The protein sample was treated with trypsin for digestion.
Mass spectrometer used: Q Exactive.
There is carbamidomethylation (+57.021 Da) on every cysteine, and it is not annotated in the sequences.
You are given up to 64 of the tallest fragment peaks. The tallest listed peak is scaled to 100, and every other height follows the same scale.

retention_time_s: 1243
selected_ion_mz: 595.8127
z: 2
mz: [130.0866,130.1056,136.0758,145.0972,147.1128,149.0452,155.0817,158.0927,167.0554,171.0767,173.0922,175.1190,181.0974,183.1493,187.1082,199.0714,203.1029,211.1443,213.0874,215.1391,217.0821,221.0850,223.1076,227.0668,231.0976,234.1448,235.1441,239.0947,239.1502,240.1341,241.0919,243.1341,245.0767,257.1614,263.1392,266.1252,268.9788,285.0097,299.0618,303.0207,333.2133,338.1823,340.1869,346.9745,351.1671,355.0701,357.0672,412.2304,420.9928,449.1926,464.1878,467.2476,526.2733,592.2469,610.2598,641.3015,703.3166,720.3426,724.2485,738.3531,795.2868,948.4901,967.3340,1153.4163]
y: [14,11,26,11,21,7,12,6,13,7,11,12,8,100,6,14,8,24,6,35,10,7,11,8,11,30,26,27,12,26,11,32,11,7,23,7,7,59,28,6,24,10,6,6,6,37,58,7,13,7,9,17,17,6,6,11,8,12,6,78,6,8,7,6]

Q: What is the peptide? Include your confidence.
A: IEPIPDNHQK
Reliability: very high

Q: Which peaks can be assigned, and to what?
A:
130.09: y1-NH3
147.11: y1
215.14: a2
243.13: b2
257.16: y2-H2O
340.19: b3
412.23: y3
464.19: int(PDNH)
526.27: y4
592.25: int(PDNHQ)
641.30: y5
720.34: y6-H2O
738.35: y6
948.49: y8
Probable co-eluting peptide: NTDGDKWGDACDNCR [z=3] - y1 175.12, y3 449.19, y5 724.25, y6 795.29, y8 967.33, y9 1153.42